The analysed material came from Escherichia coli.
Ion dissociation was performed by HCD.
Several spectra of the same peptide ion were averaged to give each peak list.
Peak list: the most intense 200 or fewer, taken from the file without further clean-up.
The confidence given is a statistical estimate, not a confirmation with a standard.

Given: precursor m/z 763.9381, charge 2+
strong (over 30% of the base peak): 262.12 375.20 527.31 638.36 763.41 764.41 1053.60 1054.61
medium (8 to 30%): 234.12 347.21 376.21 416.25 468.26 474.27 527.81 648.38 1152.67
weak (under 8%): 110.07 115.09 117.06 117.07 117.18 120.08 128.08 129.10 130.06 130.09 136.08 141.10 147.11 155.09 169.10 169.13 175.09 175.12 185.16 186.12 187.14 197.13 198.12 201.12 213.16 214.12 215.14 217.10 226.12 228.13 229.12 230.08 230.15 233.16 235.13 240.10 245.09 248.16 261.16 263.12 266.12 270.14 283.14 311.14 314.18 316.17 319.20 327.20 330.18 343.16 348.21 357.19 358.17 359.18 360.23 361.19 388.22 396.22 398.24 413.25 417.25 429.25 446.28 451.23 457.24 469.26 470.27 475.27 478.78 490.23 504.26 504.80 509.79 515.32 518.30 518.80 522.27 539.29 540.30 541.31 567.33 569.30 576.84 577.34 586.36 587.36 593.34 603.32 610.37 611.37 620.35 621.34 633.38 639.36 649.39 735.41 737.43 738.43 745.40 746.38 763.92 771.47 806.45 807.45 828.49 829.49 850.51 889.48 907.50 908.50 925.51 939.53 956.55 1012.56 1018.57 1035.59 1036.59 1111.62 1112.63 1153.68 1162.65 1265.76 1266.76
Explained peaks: 175.12: y1 +R | 527.31: y11++ | 1152.67: y12 +V | 576.84: y12++ | 1265.76: y13 +L | 633.38: y13++ | 262.12: b2 +NF | 375.20: b3 +L | 474.27: b4 +V | 1053.60: b11 | 518.30: y11-H2O++ | 245.09: b2-NH3 | 357.19: b3-H2O | 358.17: b3-NH3 | 457.24: b4-NH3 | 1035.59: b11-H2O | 234.12: a2 | 347.21: a3 | 446.28: a4 | 169.13: internal PV-CO | 185.16: internal LV-CO | 197.13: internal PV | 213.16: internal LV | 228.13: internal VAG | 233.16: internal FL-CO | 261.16: internal FL | 327.20: internal VVAG | 360.23: internal FLV | 417.25: internal FLVG | 120.08: imm(F) | 235.13: a2 13C | 263.12: b2 13C | 348.21: a3 13C | 359.18: b3-NH3 13C | 376.21: b3 13C | 475.27: b4 13C | 518.80: y11-H2O++ 13C | 527.81: y11++ 13C | 577.34: y12++ 13C | 1036.59: b11-H2O 13C | 1054.61: b11 13C | 1153.68: y12 13C | 1266.76: y13 13C
ID: NFLVGPVVVAGGELR, likely, 80%; or NFLVPGVVVAGGELR, unlikely, 10%